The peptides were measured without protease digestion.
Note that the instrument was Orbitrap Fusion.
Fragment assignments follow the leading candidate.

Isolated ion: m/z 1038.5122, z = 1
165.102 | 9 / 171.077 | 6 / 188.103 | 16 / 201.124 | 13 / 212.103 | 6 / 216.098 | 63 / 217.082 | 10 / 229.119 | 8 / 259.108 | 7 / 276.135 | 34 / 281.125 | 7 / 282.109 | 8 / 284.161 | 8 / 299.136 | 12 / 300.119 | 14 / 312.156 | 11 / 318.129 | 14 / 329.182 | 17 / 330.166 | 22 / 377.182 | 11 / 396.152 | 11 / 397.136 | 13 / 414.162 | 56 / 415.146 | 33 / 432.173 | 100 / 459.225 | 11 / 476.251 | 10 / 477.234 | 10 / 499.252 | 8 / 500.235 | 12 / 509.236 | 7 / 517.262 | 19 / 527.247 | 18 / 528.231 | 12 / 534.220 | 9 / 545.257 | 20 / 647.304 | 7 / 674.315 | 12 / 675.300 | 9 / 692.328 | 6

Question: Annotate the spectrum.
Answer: b2 +NT 216.098, b4 +TD 432.173, b5 +I 545.257, b6 +F 692.328, y2-H2O 201.124, y3-H2O 329.182, y4-H2O 476.251, y4-NH3 477.234, b4-H2O 414.162, b4-NH3 415.146, b5-H2O 527.247, b5-NH3 528.231, b6-H2O 674.315, b6-NH3 675.300, a2 188.103, a5 517.262, TD internal 217.082, DI internal 229.119, FQ internal 276.135, TTD-H2O internal 300.119, TDI-H2O internal 312.156, TTD internal 318.129, TDI internal 330.166, FQT internal 377.182

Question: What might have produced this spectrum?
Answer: NTTDIFQTV - 99%

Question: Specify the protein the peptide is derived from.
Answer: Transgelin-2 (TAGLN2, P37802), residues 106 to 114.